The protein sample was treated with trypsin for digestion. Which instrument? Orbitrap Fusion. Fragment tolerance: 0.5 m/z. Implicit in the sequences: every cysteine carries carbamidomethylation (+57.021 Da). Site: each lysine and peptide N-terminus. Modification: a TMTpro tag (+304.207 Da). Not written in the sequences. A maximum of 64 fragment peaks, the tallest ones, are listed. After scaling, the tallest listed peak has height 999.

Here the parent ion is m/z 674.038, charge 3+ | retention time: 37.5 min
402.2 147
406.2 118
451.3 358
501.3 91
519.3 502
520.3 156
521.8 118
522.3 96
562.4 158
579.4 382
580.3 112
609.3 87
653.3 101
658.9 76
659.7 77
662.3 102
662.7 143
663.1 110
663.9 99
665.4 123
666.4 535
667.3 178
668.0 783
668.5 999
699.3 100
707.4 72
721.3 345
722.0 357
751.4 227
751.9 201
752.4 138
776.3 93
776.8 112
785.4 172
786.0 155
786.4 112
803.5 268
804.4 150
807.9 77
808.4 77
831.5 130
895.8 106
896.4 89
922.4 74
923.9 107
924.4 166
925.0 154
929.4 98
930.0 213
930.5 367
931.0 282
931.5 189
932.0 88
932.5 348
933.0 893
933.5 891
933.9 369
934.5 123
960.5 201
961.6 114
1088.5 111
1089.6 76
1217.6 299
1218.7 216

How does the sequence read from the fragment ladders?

Charge 3+ and m/z 674.038 put the neutral mass of the precursor at 2019.092 Da.

y ladder (C-terminus first), start = water + proton (19.018):
y1 451.3: +432.3 = K(+304.21)
y2 579.4: +128.1 = Q
y3 666.4: +87.0 = S
y4 803.5: +137.1 = H
y5 932.5: +129.0 = E
Gap from the last y ion to MH+: 1087.6 = a gap (residues unknown)

b series, N-terminal residue first, counted from a proton (1.007):
b1 406.2: +405.2 = T with the terminal +304.21
b2 519.3: +113.1 = L/I
b(n) 831.5: +312.2 = tentatively R + R
b(n) 960.5: +129.0 = E
b(n) 1088.5: +128.0 = Q
b(n) 1217.6: +129.1 = E

Putting the steps together: TL<312.2>EQEHSQK. This is not a full sequence. L is written for L/I.

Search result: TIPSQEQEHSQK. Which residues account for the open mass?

The gap of 312.2 is PSQ, calculated 312.143.
The whole peptide comes to 2019.088 Da, against 2019.092 measured.

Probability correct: 99%
Fragment annotation: 451.3 (y1), 579.4 (y2), 666.4 (y3), 803.5 (y4), 402.2 (y4++), 932.5 (y5), 659.7 (y8++), 751.4 (y10++), 808.4 (y11++), 406.2 (b1), 519.3 (b2), 831.5 (b5), 960.5 (b6), 1088.5 (b7), 1217.6 (b8), 609.3 (b8++), 721.3 (b10++), 562.4 (y2-NH3), 776.3 (b11-H2O++), 501.3 (b2-H2O or y10+++), 785.4 (b11++ or y4-H2O), 668.0 (precursor-H2O+++), 520.3 (b2 M+1), 580.3 (y2 M+1), 667.3 (y3 M+1), 804.4 (y4 M+1), 961.6 (b6 M+1), 1089.6 (b7 M+1), 1218.7 (b8 M+1)